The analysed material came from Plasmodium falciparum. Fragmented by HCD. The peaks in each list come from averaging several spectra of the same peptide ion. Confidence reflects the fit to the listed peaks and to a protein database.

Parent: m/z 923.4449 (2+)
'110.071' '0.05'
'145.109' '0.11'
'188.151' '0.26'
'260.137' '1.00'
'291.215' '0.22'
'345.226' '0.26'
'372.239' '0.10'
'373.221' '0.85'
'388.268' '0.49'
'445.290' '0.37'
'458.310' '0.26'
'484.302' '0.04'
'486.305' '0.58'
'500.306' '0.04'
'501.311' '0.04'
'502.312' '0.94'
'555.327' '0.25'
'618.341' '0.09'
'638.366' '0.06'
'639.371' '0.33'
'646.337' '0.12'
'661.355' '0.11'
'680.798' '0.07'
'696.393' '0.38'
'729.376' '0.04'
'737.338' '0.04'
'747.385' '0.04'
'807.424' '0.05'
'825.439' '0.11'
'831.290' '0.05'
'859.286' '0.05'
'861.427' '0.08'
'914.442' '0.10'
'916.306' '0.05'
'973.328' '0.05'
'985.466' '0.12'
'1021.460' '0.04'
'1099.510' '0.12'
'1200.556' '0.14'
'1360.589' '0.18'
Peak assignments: 110.071 is immonium H | 145.109 is whole tag | 260.137 is b1 | 291.215 is y1 | 345.226 is a2 | 373.221 is b2 | 388.268 is y2 | 445.290 is y3 | 458.310 is a3 | 484.302 is y4-H2O | 486.305 is b3 | 502.312 is y4 | 618.341 is a4 | 639.371 is y5 | 646.337 is b4 | 680.798 is y11^2+ | 696.393 is y6 | 729.376 is b5-H2O | 737.338 is y12^2+ | 747.385 is b5 | 807.424 is y7-H2O | 825.439 is y7 | 861.427 is b6 | 914.442 is precursor-H2O^2+ | 985.466 is y8 | 1021.460 is b7 | 1099.510 is y9 | 1200.556 is y10 | 1360.589 is y11
Putative IDs:
#1 [iTRAQ4plex]-DIIC[Carbamidomethyl]TNC[Carbamidomethyl]EGHGGPK[iTRAQ4plex], 0.99
Modified residues: an iTRAQ 4-plex tag on the N-terminus, carbamidomethylation on C4, carbamidomethylation on C7 and an iTRAQ 4-plex tag on K14
Monoisotopic mass: 1844.8753 Da
Matched intensity: 87%
Bond coverage: 13 of 13